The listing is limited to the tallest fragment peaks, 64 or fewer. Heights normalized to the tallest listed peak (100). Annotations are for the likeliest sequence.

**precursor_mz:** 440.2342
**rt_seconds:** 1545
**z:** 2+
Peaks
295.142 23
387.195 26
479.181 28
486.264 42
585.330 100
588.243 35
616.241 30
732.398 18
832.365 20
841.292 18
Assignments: y3 387.195 | y4 486.264 | y5 585.330 | y6 732.398 | b2 295.142
Top hit: FFVVPDR
Conf.: confident
PTMs: none; Chemical formula: C43H62N10O10; Theoretical neutral mass: 878.4650 Da; Precursor mass error: -12.7 ppm; Explained intensity: 61%; Bonds covered: 4 of 6; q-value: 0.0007; Precursor neutral mass: 878.454 Da; Order taken from the database: P5-R7

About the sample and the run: Biological source: Neocapritermes taracua. Sample conditions: material: purified blue laccase BP76 protein; extract: LysC and trypsin digest. The proteins underwent trypsin digestion. Note that the instrument was timsTOF SCP.